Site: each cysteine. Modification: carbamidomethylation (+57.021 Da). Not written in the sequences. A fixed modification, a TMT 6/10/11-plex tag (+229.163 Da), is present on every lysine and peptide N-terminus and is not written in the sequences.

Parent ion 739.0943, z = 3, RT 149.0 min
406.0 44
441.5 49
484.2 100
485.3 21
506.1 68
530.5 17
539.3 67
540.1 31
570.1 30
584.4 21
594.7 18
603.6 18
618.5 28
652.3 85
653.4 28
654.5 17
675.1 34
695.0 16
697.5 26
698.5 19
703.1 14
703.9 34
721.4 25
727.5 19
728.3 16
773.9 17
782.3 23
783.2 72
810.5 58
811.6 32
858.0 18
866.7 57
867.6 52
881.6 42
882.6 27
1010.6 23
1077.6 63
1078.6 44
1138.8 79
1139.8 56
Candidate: LLQLLAEQPLGASPAPPDR, probability 99%
Modified residues: only the fixed ones | Chemical formula: C97[13C]4H168N25[15N]O29 | Monoisotopic mass: 2214.2575 Da | Share of listed intensity explained: 67% | Backbone bonds with an ion: 9 of 18 | Precursor neutral mass: 2214.261 Da
Fragment annotation: y8++ or b5++ at 406.0; y4+ at 484.2; y4+ isotope at 485.3; y11-H2O++ at 530.5; y11++ at 539.3; b3+ at 584.4; y12++ at 603.6; b9++ at 618.5; y6+ at 652.3; y6+ isotope at 653.4; b10++ at 675.1; b4+ at 697.5; y7-H2O+ at 721.4; b13++ at 782.3; y8+ or b5+ at 810.5; b15-H2O++ or b15-NH3++ at 858.0; b15++ at 866.7; b6+ at 881.6; b6+ isotope at 882.6; b7+ at 1010.6; y11+ at 1077.6; y11+ isotope at 1078.6; b8+ at 1138.8; b8+ isotope at 1139.8

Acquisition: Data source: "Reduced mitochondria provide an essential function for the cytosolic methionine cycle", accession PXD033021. Sample source (organism): Paratrimastix pyriformis. Sample conditions: material: cells; tmt channels: differential centrifugation subcellular fractions (LOPIT). Proteins were digested with trypsin. Instrument: Orbitrap Fusion; fragmentation: CID. Expect fragment mass errors of up to 0.5 m/z.